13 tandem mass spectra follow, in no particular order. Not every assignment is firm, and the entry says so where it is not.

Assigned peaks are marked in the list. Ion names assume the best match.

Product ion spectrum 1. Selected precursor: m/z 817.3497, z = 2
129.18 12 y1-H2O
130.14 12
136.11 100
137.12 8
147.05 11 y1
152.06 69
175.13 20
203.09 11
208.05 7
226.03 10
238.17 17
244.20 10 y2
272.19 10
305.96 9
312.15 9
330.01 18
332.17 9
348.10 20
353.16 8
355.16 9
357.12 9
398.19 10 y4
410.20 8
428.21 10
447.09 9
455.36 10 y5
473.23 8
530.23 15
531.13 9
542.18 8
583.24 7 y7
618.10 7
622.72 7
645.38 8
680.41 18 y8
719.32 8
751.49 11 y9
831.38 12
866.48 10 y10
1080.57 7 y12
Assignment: MSS[Phospho]PADVDAPGAGPGPK (0.80) / MS[Phospho]SPADVDAPGAGPGPK (0.20)
These differ only in where the modification sits.
Protein: Guanine nucleotide exchange factor VAV2 (Vav2, Q60992)
Protein's organism: Mus musculus
Observed mass: 1632.685 Da

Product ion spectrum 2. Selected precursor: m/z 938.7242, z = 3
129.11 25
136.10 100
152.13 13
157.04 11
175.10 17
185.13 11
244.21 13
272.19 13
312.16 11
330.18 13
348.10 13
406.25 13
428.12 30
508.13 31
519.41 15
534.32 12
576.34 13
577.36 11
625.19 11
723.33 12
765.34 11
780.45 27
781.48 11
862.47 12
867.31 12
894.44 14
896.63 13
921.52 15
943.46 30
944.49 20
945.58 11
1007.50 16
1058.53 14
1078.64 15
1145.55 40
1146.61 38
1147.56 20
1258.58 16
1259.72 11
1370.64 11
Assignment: unassigned
Observed mass: 2813.151 Da

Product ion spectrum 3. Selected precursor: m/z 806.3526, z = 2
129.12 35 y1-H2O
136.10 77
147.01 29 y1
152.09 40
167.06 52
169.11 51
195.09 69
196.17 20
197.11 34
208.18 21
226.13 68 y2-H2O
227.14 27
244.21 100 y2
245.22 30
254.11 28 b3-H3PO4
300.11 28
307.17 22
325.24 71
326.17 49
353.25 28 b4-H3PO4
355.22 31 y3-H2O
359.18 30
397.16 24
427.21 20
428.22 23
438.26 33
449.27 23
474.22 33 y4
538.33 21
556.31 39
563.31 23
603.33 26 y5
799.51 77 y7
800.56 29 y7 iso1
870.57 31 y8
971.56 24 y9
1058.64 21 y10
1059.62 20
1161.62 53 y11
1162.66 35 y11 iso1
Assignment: SS[Phospho]PVCSTAPVETEPK (0.80) / S[Phospho]SPVCSTAPVETEPK (0.20)
These differ only in where the modification sits.
Protein: Autophagy-related protein 2 homolog B (Atg2b, Q80XK6)
Protein's organism: Mus musculus
Observed mass: 1610.691 Da

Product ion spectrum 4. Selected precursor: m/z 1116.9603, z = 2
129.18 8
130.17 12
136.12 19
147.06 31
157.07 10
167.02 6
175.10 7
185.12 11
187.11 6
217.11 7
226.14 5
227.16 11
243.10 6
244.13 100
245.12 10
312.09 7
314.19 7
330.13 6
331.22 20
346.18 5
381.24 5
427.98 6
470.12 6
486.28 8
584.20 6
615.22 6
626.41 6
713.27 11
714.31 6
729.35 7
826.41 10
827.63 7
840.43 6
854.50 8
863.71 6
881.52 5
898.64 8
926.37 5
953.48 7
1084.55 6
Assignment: none found
Observed mass: 2231.906 Da

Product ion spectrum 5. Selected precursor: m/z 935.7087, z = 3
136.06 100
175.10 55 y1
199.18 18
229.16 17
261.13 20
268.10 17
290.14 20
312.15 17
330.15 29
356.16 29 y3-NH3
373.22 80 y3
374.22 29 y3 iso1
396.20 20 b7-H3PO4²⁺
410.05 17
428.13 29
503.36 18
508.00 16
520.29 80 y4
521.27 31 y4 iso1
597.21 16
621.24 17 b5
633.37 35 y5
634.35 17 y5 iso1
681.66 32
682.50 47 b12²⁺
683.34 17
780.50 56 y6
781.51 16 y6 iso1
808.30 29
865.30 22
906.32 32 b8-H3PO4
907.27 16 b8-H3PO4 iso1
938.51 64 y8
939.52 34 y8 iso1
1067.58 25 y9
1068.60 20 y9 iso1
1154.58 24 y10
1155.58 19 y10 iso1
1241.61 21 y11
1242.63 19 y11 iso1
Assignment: [Gln->pyro-Glu]-QGS[Phospho]RES[Phospho]TDGSTNSNSSEGTFIFPTR (0.40) / [Gln->pyro-Glu]-QGS[Phospho]REST[Phospho]DGSTNSNSSEGTFIFPTR (0.20) / [Gln->pyro-Glu]-QGSRES[Phospho]T[Phospho]DGSTNSNSSEGTFIFPTR (0.10)
These differ only in where the modification sits.
Observed mass: 2804.104 Da

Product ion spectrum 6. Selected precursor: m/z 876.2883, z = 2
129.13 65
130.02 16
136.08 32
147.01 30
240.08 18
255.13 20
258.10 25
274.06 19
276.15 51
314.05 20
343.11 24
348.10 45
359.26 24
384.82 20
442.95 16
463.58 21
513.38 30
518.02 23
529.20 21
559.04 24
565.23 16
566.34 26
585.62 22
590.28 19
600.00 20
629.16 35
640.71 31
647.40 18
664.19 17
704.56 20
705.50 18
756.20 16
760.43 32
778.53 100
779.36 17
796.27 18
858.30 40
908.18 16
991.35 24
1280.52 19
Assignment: unknown
Observed mass: 1750.562 Da

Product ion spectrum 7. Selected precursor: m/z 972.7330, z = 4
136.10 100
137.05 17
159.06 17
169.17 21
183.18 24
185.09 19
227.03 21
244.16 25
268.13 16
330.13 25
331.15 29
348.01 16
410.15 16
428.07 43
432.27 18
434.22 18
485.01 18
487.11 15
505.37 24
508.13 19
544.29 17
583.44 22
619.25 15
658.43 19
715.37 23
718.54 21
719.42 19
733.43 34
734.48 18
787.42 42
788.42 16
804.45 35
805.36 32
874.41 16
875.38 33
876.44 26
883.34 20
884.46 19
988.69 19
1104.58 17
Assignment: no peptide assigned
Observed mass: 3886.903 Da

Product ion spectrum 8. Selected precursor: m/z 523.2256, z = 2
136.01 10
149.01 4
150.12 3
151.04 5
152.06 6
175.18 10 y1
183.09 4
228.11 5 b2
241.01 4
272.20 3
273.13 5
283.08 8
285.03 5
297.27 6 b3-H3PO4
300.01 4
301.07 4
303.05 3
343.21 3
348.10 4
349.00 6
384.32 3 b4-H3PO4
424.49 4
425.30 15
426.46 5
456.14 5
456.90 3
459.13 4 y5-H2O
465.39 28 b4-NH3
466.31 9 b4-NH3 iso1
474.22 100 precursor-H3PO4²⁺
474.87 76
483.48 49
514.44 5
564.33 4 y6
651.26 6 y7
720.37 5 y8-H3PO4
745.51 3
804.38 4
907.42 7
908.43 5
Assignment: RAS[Phospho]SSGSASR (0.95)
Molecular formula: C35H65N16O19P
Protein: Microtubule-associated protein RP/EB family member 2 (Mapre2, Q8R001)
Protein's organism: Mus musculus
Observed mass: 1044.437 Da

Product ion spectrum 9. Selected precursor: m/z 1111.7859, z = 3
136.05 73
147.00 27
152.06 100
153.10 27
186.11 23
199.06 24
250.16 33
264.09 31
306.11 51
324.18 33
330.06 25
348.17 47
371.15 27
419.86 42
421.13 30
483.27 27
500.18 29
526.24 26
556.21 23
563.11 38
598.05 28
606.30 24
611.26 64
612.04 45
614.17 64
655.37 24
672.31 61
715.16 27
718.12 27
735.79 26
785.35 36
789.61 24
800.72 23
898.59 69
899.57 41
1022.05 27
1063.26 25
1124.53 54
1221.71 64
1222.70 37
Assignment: not identified
Observed mass: 3332.336 Da

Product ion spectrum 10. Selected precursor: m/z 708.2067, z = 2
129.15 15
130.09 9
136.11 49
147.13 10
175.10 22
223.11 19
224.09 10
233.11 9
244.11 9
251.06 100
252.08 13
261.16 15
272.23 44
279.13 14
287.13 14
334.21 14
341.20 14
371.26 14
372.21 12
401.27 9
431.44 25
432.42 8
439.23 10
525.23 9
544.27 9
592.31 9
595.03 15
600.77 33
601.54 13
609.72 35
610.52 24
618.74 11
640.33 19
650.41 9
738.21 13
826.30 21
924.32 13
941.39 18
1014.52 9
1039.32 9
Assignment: unidentified
Observed mass: 1414.399 Da

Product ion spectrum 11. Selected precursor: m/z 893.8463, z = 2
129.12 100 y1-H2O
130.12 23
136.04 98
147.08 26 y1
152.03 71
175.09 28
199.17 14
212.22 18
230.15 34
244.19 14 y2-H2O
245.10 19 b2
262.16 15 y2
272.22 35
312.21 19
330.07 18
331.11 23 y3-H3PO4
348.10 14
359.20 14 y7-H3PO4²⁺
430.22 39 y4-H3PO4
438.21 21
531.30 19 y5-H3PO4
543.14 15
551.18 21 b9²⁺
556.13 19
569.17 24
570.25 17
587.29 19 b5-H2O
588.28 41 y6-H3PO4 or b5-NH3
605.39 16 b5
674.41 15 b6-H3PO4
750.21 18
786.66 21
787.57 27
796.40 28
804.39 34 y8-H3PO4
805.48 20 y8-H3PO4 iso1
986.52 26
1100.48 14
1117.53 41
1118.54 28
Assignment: EDTKMS[Phospho]ISEGTVS[Phospho]DK (0.55) / EDTKMSIS[Phospho]EGTVS[Phospho]DK (0.15) / EDTKMS[Phospho]ISEGT[Phospho]VSDK (0.10) / EDT[Phospho]KMSISEGTVS[Phospho]DK (0.10)
These differ only in where the modification sits.
Protein: Microtubule-associated protein 1B (Map1b, P14873)
Protein's organism: Mus musculus
Observed mass: 1785.678 Da

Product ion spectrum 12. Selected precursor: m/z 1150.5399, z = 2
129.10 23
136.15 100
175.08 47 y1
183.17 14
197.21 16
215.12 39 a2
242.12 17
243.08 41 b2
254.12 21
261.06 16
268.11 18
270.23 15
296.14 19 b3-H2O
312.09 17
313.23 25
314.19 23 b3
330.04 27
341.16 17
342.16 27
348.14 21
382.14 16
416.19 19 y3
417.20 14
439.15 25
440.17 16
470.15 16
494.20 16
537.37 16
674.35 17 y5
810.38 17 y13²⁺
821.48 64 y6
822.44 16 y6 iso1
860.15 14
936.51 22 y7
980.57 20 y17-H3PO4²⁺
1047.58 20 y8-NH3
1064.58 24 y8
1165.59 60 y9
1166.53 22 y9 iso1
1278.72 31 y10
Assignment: ELALSS[Phospho]PEDLTQDFEELKR (0.70) / ELALS[Phospho]SPEDLTQDFEELKR (0.25)
These differ only in where the modification sits.
Protein: Microtubule-associated protein 1A (Map1a, Q9QYR6)
Protein's organism: Mus musculus
Observed mass: 2299.065 Da

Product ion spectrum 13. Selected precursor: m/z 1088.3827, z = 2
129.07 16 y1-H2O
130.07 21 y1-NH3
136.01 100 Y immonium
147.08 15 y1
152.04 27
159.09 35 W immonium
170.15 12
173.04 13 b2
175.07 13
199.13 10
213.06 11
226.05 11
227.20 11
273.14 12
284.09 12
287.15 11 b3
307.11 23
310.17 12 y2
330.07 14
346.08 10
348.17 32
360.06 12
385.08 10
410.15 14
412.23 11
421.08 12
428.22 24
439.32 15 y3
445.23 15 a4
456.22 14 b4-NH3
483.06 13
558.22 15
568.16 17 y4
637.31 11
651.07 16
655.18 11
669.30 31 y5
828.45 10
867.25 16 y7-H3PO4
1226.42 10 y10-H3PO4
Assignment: GDNWYSEDEDT[Phospho]DTEEYK (0.80) / GDNWYS[Phospho]EDEDTDTEEYK (0.10) / GDNWYSEDEDTDT[Phospho]EEYK (0.05)
These differ only in where the modification sits.
Protein: Chaperone Ric-8B (Ric8b, Q80XE1)
Protein's organism: Mus musculus
Observed mass: 2174.751 Da

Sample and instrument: The sample analysed here came from Mus musculus. Acquired on Orbitrap Fusion Lumos. Low-resolution MS/MS; allow 0.5 m/z on fragment masses.